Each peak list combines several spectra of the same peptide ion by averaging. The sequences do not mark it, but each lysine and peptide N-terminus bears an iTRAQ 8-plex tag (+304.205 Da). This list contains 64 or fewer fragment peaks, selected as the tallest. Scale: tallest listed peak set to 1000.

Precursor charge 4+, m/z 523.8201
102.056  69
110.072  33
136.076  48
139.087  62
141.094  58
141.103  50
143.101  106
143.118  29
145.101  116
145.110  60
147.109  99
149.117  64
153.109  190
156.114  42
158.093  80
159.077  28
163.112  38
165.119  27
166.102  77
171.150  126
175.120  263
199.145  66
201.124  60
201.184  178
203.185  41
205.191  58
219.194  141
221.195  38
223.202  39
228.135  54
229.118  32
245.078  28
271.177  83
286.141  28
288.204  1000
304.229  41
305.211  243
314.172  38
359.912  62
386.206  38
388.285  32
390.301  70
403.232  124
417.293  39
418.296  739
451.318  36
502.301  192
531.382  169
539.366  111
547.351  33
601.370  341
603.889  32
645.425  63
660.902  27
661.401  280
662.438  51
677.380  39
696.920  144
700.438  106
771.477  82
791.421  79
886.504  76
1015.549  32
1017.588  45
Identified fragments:
  102.056 E immonium
  158.093 y1-NH3
  171.150 internal VV-CO
  175.120 y1
  199.145 internal VV
  201.124 internal DL-CO
  228.135 internal IN
  229.118 internal DL
  245.078 internal ED
  271.177 y2-NH3
  286.141 internal DAV
  288.204 y2
  305.211 intact tag
  314.172 internal VVD
  386.206 y3-NH3
  390.301 a1
  403.232 y3
  418.296 b1
  502.301 y4
  531.382 b2
  539.366 b4++
  547.351 internal NK
  601.370 y5
  603.889 b5++
  645.425 b3
  661.401 b6++
  677.380 internal KED
  696.920 b7++
  700.438 y6
  771.477 y7
  791.421 internal NKED
  886.504 y8
  1015.549 y9
Assignment: LINKEDAVVVDLR (0.99)
PTMs: only the fixed ones
Share of listed intensity explained: 72%
Backbone bonds with an ion: 12 of 12
Protein: Uncharacterized protein YibN (yibN, P0AG27)
Residues: 48-60
Stretches of unproven order: none

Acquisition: Origin (species): Escherichia coli. These are HCD spectra.